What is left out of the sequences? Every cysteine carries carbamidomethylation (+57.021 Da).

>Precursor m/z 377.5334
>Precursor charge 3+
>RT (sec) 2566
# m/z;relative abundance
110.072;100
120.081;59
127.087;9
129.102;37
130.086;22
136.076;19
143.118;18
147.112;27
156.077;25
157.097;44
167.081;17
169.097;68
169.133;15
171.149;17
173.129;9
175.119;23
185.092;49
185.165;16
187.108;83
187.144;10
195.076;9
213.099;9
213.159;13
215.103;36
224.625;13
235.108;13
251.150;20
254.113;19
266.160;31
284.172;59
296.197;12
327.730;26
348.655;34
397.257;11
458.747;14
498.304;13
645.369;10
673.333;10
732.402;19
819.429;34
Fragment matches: 110.072 immonium H, 120.081 immonium F, 129.102 y1-H2O, 130.086 y1-NH3, 147.112 y1, 157.097 internal PS-CO, 167.081 internal PS-H2O, 185.092 internal PS, 187.108 a2, 215.103 b2, 235.108 internal SF, 251.150 internal LH, 266.160 y2-H2O, 284.172 y2, 397.257 y3, 458.747 y8(2+), 498.304 y4, 645.369 y5, 732.402 y6, 819.429 y7
Possible peptides: {"VDPSSFTLHK": "99%"}
Formula: C51H79N13O16 | Theoretical neutral mass: 1129.5768 Da | Intensity explained: 65% | Protein match: Fibrocystin-L (CHLRE_07g340450v5, A0A2K3DKH4) | Location: 3062-3071 | Observed mass: 1129.578 Da

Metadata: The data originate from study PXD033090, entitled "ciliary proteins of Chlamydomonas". Sample from Chlamydomonas reinhardtii. Proteins were cut into peptides with trypsin. MS instrument: Q Exactive HF | fragmentation: HCD.